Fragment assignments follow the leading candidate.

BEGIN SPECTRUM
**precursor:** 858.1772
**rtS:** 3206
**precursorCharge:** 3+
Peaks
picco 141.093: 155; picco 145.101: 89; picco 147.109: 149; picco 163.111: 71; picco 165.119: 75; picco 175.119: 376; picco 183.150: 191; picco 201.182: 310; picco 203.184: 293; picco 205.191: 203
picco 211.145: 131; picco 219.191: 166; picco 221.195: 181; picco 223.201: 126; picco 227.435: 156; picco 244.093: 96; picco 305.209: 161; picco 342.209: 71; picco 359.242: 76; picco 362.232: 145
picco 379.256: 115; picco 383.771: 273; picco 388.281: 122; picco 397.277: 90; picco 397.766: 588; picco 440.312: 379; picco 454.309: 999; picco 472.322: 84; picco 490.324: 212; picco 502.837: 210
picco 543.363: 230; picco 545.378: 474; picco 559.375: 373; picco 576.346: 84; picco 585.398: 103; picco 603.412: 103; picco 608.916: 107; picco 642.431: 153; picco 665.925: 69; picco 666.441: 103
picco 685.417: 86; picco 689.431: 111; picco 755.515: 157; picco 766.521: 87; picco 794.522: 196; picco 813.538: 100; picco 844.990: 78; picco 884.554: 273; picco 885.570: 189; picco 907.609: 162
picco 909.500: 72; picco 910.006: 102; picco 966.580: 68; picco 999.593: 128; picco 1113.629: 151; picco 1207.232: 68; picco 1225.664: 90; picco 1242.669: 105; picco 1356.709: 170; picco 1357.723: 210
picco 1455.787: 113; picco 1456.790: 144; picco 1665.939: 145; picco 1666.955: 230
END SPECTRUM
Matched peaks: 175.12 (y1 +R), 359.24 (y3 +IA), 472.32 (y4 +I), 543.36 (y5 +A), 642.43 (y6 +V), 755.52 (y7 +L), 884.55 (y8 +E), 999.59 (y9 +D), 1113.63 (y10 +N), 1242.67 (y11 +E), 1356.71 (y12 +N), 1455.79 (y13 +V), 1665.94 (y15 +PI), 362.23 (b1 +[iTRAQ8plex]-G), 794.52 (b2 +K[iTRAQ8plex]), 397.77 (b2 2+), 907.61 (b3 +L), 454.31 (b3 2+), 502.84 (b4 2+ +P), 559.38 (b5 2+ +I), 608.92 (b6 2+ +V), 665.93 (b7 2+ +N), 844.99 (b10 2+ +END), 909.50 (b11 2+ +E), 342.21 (y3-NH3), 1225.66 (y11-NH3), 183.15 (int LP-CO), 211.15 (int LP), 244.09 (int NE), 910.01 (b11 2+ isotope), 1357.72 (y12 isotope), 1456.79 (y13 isotope), 1666.96 (y15 isotope)
Leading candidate: [iTRAQ8plex]-GK[iTRAQ8plex]LPIVNENDELVAIIAR 99%
Modifications: an iTRAQ 8-plex tag on the N-terminus and an iTRAQ 8-plex tag on K2
Elemental formula: C101[13C]14H198N30[15N]2O33
Explained intensity: 57%
Bonds covered: 16 of 17
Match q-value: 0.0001
From protein: Inosine-5'-monophosphate dehydrogenase (IMPDH2, A0A8C2SJ22)
Residues: 207-224
Observed mass: 2571.510 Da
Order not shown by the fragments: I16-A17

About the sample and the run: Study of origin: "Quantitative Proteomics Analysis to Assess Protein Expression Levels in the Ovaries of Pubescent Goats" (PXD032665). Sample source (organism): Capra hircus. Enzymatic digestion was performed using trypsin. Acquisition was done on Q Exactive HF.